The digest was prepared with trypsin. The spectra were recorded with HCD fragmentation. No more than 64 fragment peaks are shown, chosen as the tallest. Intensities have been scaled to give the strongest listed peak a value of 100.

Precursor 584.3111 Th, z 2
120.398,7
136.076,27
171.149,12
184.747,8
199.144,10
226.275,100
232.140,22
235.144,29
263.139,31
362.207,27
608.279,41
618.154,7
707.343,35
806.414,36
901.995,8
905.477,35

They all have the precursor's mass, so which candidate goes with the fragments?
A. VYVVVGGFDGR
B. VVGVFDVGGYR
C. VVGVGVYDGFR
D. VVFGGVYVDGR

It's A: VYVVVGGFDGR.

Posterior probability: 0.99
Peak assignments: y(2) at 232.140; y(6) at 608.279; y(7) at 707.343; y(8) at 806.414; y(9) at 905.477; b(2) at 263.139; b(3) at 362.207; a(2) at 235.144; VV-CO internal at 171.149; VV internal at 199.144; imm(Y) at 136.076